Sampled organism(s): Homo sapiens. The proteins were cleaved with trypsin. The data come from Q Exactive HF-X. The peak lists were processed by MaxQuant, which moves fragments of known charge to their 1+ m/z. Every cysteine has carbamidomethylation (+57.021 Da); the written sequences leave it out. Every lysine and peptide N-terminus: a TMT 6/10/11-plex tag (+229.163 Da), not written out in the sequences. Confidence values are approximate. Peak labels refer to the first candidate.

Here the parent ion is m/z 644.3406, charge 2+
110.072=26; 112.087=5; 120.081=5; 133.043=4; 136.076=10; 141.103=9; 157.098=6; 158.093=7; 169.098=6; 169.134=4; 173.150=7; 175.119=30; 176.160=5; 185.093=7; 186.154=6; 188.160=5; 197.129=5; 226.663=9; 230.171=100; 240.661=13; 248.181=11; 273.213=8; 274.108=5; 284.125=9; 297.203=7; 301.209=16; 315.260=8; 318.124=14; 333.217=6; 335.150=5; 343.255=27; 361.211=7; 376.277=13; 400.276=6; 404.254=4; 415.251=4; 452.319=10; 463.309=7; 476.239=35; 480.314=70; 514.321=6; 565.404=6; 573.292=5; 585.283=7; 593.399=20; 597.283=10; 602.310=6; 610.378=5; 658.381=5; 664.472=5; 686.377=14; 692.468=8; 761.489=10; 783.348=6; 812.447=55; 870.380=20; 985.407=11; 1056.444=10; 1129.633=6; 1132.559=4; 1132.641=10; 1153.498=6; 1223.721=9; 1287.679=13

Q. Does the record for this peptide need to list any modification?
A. No, none.

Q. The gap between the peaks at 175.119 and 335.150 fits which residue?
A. The residue matching the gap of 160.031 is cysteine (C) with carbamidomethylation, residue mass 160.031.

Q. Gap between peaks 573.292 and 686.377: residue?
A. Spacing 113.085 -> leucine or isoleucine (L/I), residue mass 113.084.

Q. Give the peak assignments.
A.
112.087 → imm(R-NH3)
133.043 → imm(C(cam))
158.093 → y1-NH3
175.119 → y1
230.171 → cleaved tag
318.124 → y2-NH3
333.217 → a1
335.150 → y2
361.211 → b1
476.239 → b2
573.292 → b3
585.283 → y5-NH3
602.310 → y5
658.381 → a4
686.377 → b4
812.447 → y7
1287.679 → precursor

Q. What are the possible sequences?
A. MDPLPVACR, secure

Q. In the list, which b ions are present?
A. b1, b2, b3 and b4.

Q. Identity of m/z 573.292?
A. m/z 573.292 = b3; the first 3 residues (MDP), charge 1+.

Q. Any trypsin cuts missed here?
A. None.

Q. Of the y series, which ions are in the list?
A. y1, y2, y5 and y7.